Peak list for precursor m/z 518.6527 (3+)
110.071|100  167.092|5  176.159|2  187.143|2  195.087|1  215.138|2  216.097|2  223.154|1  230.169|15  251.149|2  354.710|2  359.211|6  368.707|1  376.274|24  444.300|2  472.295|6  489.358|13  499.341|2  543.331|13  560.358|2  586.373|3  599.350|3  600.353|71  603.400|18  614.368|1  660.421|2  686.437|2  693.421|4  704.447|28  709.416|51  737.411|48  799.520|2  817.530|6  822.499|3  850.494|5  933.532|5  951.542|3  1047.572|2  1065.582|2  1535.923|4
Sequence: [TMT6plex]-ELAGHLTNLK[TMT6plex]
ID confidence: 99%
PTMs: a TMT 6/10/11-plex tag on the N-terminus and a TMT 6/10/11-plex tag on K10
Monoisotopic mass: 1552.9343 Da
Mass error: +1.3 ppm
Fragment matches: 376.274 = y1; 489.358 = y2; 603.400 = y3; 704.447 = y4; 817.530 = y5; 359.211 = b1; 472.295 = b2; 543.331 = b3; 600.353 = b4; 737.411 = b5; 850.494 = b6; 951.542 = b7; 1065.582 = b8; 586.373 = y3-NH3; 686.437 = y4-H2O; 799.520 = y5-H2O; 933.532 = b7-H2O; 1047.572 = b8-H2O; 444.300 = a2; 709.416 = a5; 822.499 = a6; 167.092 = internal GH-CO; 187.143 = internal LT-CO; 195.087 = internal GH; 215.138 = internal LT; 216.097 = internal TN; 223.154 = internal HL-CO; 251.149 = internal HL; 110.071 = imm. H; 230.169 = intact tag

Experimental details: The biological material was derived from Nematostella vectensis. Sample details: material: decellularized mesoglea (extracellular matrix). Digestion enzyme: trypsin. The instrument used was Q Exactive.